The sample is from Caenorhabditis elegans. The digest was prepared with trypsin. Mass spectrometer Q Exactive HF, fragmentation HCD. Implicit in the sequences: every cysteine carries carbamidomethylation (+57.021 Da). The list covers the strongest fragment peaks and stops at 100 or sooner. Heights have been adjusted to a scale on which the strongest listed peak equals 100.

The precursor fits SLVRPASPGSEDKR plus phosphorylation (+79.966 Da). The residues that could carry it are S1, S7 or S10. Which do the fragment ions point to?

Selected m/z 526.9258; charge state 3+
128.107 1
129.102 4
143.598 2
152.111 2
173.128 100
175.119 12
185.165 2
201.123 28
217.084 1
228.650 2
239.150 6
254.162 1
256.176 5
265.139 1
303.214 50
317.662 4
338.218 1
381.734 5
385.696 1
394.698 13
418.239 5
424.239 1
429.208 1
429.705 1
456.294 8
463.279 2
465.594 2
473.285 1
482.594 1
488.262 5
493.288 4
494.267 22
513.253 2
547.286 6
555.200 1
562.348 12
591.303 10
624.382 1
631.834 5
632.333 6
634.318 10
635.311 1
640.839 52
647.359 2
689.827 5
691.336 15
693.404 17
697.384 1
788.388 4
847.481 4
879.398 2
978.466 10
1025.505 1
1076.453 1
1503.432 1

The location is S7: SLVRPAS(ph)PGSEDKR. The observation of y7^2 at 394.698, y5 at 634.318 and y6 at 691.336 is consistent with S7 and inconsistent with S10. Placement on S7 fits b2 at 201.123, b4 at 456.294 and y12^2 at 689.827; placement on S1 does not.

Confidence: very strong
Peak labels: y2-NH3^2 143.598, y2^2 152.111, a2 173.128, y1 175.119, b2 201.123, internal-SE 217.084, b4^2 228.650, internal-RP 254.162, internal-VR 256.176, y4-H2O^2 265.139, y2 303.214, y5^2 317.662, y7-H2O^2 385.696, y7^2 394.698, y3 418.239, b9-H3PO4^2 424.239, y8-H3PO4^2 429.208, y8-H3PO4^2 13C 429.705, b4 456.294, precursor-H3PO4^3 494.267, y10-H3PO4^2 513.253, y4 547.286, y11-H3PO4^2 591.303, b6 624.382, y5 634.318, y12-H3PO4^2 640.839, y12^2 689.827, y6 691.336, b7-H3PO4 693.404, y13-H3PO4^2 697.384, y7 788.388, b9-H3PO4 847.481, y10-H3PO4 1025.505